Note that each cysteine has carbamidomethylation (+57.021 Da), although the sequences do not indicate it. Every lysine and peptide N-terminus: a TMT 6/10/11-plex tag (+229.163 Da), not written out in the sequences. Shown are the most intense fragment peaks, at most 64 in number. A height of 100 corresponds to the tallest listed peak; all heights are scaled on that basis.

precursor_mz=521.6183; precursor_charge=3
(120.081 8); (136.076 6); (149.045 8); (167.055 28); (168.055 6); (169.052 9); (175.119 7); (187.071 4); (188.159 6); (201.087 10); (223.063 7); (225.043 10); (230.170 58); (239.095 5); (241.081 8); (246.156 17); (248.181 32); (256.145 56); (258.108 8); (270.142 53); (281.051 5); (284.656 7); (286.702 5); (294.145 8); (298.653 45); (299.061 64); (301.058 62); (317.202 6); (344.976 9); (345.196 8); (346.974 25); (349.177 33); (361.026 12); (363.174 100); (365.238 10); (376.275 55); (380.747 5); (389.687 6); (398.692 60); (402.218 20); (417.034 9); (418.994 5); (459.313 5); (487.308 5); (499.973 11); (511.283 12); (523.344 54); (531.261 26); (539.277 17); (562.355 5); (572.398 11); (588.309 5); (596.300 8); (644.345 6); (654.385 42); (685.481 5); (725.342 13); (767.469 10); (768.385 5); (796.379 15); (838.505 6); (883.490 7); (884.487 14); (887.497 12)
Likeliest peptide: DGHGEAIMFK (99%)
Molecular formula: C64[13C]8H113N15[15N]2O19S | Mass error: +0.1 ppm | Source protein: Protein-arginine deiminase type-2 (PADI2, Q9Y2J8) | Taxon: Homo sapiens | Measured neutral mass: 1561.833 Da | Order not fixed by the main ion series: none
Fragment annotation:
(120.081 8) (F immonium); (136.076 6) (none); (149.045 8) (none); (167.055 28) (none); (168.055 6) (none); (169.052 9) (none); (175.119 7) (none); (187.071 4) (int GE); (188.159 6) (none); (201.087 10) (int EA); (223.063 7) (none); (225.043 10) (none); (230.170 58) (intact tag); (239.095 5) (none); (241.081 8) (none); (246.156 17) (none); (248.181 32) (none); (256.145 56) (none); (258.108 8) (int GEA); (270.142 53) (b3^2+); (281.051 5) (none); (284.656 7) (none); (286.702 5) (none); (294.145 8) (none); (298.653 45) (b4^2+); (299.061 64) (none); (301.058 62) (none); (317.202 6) (a1); (344.976 9) (none); (345.196 8) (b1); (346.974 25) (none); (349.177 33) (none); (361.026 12) (none); (363.174 100) (b5^2+); (365.238 10) (none); (376.275 55) (y1); (380.747 5) (none); (389.687 6) (b6-H2O^2+); (398.692 60) (b6^2+); (402.218 20) (b2); (417.034 9) (none); (418.994 5) (none); (459.313 5) (none); (487.308 5) (none); (499.973 11) (none); (511.283 12) (a3); (523.344 54) (y2); (531.261 26) (none); (539.277 17) (b3); (562.355 5) (none); (572.398 11) (none); (588.309 5) (none); (596.300 8) (b4); (644.345 6) (none); (654.385 42) (y3); (685.481 5) (none); (725.342 13) (b5); (767.469 10) (y4); (768.385 5) (a6); (796.379 15) (b6); (838.505 6) (y5); (883.490 7) (none); (884.487 14) (none); (887.497 12) (none)

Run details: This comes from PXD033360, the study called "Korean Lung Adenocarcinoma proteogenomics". Species of origin: Homo sapiens. Conditions of this sample: material: lung tissue; clinical group: never-smoker lung adenocarcinoma without EGFR or ALK alteration; extract: tryptic peptides, high-pH reversed-phase fraction, global proteome; fraction: 12. Protein digestion was performed with trypsin. MS2 spectra: HCD, acquired on Q Exactive.